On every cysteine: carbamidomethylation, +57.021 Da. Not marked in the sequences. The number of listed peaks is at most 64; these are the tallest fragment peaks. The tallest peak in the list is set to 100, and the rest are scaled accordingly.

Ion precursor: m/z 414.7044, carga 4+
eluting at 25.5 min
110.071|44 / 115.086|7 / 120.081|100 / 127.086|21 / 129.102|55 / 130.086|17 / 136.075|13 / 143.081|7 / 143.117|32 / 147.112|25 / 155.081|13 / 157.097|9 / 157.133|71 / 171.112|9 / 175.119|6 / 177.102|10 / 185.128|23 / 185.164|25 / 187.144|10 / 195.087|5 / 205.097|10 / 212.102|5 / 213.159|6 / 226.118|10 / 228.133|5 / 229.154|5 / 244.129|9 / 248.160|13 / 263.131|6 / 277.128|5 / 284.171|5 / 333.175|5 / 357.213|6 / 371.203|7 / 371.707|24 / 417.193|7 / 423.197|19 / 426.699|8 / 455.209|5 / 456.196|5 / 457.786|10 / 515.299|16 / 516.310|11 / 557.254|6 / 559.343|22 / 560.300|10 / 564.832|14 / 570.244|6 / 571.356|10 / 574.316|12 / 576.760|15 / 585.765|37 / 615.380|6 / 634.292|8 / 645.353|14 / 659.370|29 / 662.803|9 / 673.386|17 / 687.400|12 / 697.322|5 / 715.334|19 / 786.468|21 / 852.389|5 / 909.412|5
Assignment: ALFGPGGFGHGGTESHK
Est. probability: 99%
Mass error: +2.0 ppm
Share of listed intensity explained: 56%
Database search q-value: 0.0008
Peak annotations:
- 110.071: imm(H)
- 120.081: imm(F)
- 127.086: internal GP-CO
- 129.102: y(1)-H2O
- 130.086: y(1)-NH3
- 147.112: y(1)
- 155.081: internal GP
- 157.133: a(2)
- 177.102: y(3)-H2O^2
- 185.128: b(2)
- 195.087: internal GH
- 205.097: internal FG
- 212.102: internal GPG
- 284.171: y(2)
- 371.203: y(3)
- 423.197: y(13)^3
- 426.699: y(8)^2
- 455.209: y(9)^2
- 557.254: y(11)^2
- 576.760: y(12)-H2O^2
- 585.765: y(12)^2
- 634.292: y(13)^2
- 662.803: y(14)^2
- 697.322: y(7)-H2O
- 715.334: y(7)
- 852.389: y(8)
- 909.412: y(9)

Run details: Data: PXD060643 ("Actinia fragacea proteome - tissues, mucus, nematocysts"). Sampled organism(s): Actinia fragacea. Sample conditions: extract: SDT buffer protein extract, trypsin digest. The protease used was trypsin. Acquired on Q Exactive HF.